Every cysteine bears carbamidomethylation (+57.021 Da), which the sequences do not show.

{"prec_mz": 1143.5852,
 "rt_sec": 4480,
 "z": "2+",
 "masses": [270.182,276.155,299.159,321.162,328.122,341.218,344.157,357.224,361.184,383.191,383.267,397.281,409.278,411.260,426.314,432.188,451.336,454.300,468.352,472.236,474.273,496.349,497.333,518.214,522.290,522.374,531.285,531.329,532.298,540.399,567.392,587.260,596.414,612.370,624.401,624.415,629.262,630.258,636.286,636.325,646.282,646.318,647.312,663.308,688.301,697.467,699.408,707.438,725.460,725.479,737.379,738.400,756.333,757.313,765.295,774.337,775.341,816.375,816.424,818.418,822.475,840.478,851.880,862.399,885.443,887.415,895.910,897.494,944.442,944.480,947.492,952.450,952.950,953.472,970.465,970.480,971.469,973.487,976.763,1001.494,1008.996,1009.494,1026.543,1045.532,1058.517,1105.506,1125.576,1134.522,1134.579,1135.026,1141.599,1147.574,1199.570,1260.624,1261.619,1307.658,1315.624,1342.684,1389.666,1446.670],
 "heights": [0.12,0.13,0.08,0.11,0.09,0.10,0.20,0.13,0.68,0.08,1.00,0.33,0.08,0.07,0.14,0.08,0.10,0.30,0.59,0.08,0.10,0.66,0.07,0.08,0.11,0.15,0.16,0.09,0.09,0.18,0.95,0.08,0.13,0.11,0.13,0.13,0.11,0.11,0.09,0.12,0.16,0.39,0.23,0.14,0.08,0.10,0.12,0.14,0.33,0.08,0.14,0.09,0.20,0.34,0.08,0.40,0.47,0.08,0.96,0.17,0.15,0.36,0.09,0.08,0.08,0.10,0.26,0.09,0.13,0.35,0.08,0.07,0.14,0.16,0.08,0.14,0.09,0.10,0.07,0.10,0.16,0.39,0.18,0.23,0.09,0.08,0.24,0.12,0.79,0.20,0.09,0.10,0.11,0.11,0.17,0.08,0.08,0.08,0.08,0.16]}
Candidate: GLVLLAGTDGENTTQGLDGLGER [0.99]
PTMs: none; Chemical formula: C95H160N28O37; Precursor error: +2.6 ppm; Matched intensity: 55%
Fragment annotation:
  361.184 y3
  474.273 y4
  531.285 y5
  646.318 y6
  816.424 y8
  944.480 y9
  1045.532 y10
  1260.624 y12
  1389.666 y13
  1446.670 y14
  895.910 y18²⁺
  952.450 y19²⁺
  1008.996 y20²⁺
  1058.517 y21²⁺
  270.182 b3
  383.267 b4
  496.349 b5
  567.392 b6
  624.401 b7
  725.460 b8
  840.478 b9
  897.494 b10
  1026.543 b11
  1342.684 b14
  344.157 y3-NH3
  851.880 y17-NH3²⁺
  887.415 y18-NH3²⁺
  707.438 b8-H2O
  822.475 b9-H2O
  468.352 a5
  596.414 a7
  1134.579 parent-H2O²⁺
  397.281 internal VLLA
  952.950 y19²⁺ iso1
  1261.619 y12 iso1

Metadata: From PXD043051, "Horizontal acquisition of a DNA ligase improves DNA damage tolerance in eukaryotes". The sample comes from Adineta vaga. Experimental condition: material: whole animal soluble protein extract. Protease used: trypsin. Spectra were acquired on timsTOF Pro.